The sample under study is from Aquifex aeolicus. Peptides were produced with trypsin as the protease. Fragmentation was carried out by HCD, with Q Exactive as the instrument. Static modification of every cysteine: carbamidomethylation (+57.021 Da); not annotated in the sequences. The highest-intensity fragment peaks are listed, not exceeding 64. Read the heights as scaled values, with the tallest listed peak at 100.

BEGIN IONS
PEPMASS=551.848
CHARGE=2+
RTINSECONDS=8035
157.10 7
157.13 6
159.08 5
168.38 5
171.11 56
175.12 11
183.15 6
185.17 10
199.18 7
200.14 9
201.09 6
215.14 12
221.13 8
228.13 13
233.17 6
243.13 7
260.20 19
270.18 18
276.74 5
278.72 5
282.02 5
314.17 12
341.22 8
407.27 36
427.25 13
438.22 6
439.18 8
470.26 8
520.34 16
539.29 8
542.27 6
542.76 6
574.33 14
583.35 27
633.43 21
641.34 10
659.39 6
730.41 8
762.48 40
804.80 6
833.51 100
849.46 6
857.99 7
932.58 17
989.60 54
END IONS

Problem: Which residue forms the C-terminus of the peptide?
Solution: Lysine, written K.

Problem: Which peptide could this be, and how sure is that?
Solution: LGVAELIFLK (0.99)

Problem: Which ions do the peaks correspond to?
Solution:
y7 833.51
b2 171.11
y9 989.60
y6 762.48
y3 407.27
b6 583.35
y5 633.43
y2 260.20
b3 270.18
y8 932.58
y4 520.34
internal AELI 427.25
internal GVA 228.13
internal AEL 314.17
internal EL-CO 215.14
b5 470.26
b4 341.22
internal EL 243.13
internal GV 157.10
internal AE 201.09

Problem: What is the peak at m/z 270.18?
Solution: Assignment for m/z 270.18: b3, i.e. the first 3 residues (LGV), charge 1+.

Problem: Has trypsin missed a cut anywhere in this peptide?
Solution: No missed sites.

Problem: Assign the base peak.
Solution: m/z 833.51 is due to y7, that is, the last 7 residues (AELIFLK), charge 1+.